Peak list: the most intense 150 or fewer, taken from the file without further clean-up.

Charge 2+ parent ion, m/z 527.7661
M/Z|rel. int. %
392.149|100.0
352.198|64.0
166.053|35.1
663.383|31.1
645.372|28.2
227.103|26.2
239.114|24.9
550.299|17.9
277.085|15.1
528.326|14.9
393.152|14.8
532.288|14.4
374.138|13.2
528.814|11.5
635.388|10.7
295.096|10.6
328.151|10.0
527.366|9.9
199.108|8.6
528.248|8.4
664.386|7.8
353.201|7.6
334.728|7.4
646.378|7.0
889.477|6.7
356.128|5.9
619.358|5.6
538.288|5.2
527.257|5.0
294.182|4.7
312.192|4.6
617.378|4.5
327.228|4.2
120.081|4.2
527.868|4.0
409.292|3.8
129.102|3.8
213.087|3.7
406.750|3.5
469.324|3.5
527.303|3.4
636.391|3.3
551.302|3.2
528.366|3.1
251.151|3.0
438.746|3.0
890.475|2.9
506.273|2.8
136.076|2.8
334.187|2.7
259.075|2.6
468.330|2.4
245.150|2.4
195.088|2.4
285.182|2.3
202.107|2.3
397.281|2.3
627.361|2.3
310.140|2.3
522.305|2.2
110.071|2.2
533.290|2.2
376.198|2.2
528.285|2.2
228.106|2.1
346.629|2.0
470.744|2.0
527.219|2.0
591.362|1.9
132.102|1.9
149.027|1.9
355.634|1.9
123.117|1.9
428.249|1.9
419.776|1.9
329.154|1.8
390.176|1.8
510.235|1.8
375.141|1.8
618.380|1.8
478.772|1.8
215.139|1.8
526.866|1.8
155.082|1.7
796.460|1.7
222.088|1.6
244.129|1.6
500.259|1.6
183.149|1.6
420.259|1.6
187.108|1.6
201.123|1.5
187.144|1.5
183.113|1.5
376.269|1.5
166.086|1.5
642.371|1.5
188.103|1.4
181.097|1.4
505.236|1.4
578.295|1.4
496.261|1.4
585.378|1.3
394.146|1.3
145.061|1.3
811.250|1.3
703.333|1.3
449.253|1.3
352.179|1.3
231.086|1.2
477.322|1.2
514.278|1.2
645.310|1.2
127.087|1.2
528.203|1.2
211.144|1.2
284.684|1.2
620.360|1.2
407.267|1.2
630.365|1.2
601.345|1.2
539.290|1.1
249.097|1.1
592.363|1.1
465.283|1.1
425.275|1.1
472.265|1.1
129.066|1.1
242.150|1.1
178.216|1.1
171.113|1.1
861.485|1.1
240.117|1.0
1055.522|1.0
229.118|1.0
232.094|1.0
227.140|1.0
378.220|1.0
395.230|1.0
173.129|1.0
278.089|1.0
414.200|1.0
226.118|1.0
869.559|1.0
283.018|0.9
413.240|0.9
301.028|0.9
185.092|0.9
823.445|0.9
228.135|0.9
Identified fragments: {"110.071": "immonium H", "166.053": "y1", "171.113": "int(PT-CO)", "181.097": "int(PT-H2O)", "183.149": "int(LP-CO)", "187.144": "int(TI-CO)", "199.108": "int(PT)", "211.144": "int(LP)", "215.139": "int(TI)", "227.103": "int(PE)", "228.106": "int(PE) 13C", "239.114": "b2", "240.117": "b2 13C", "251.151": "int(HL)", "277.085": "y2-H2O", "278.089": "y2-H2O 13C", "294.182": "int(LPT-H2O)", "295.096": "y2", "312.192": "int(LPT)", "328.151": "y3-CH4SO", "329.154": "y3-CH4SO 13C", "334.187": "b3-H2O", "352.198": "b3", "353.201": "b3 13C", "374.138": "y3-H2O", "375.141": "y3-H2O 13C", "392.149": "y3", "393.152": "y3 13C", "425.275": "int(LPTI)", "449.253": "b4", "505.236": "y4", "522.305": "a5", "532.288": "b5-H2O", "533.290": "b5-H2O 13C", "538.288": "int(PTIPE)", "539.290": "int(PTIPE) 13C", "550.299": "b5", "551.302": "b5 13C", "635.388": "a6", "636.391": "a6 13C", "645.372": "b6-H2O", "646.378": "b6-H2O 13C", "663.383": "b6", "664.386": "b6 13C", "703.333": "y6", "861.485": "a8", "889.477": "b8", "890.475": "b8 13C"}
Putative peptide: THLPTIPEM[Oxidation]
Match confidence: 0.99
Modifications: oxidation on M9
Calculated mass: 1053.5165 Da
Bond coverage: 7 of 8
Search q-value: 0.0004
Protein match: Cyclin-G1 (CCNG1, P51959)

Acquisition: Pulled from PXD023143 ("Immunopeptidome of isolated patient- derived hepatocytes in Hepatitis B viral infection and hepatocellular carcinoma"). Sample origin: Homo sapiens. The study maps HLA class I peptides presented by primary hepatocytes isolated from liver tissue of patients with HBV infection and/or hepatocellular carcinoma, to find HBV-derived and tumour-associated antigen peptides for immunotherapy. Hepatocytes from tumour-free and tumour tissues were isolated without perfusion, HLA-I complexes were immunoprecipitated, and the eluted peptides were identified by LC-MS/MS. The sample: extract: HLA-I bound peptides (immunoprecipitation). Digestion protocol: none (no protease). The fragmentation method was HCD, and the measurements were made on Orbitrap Fusion Lumos.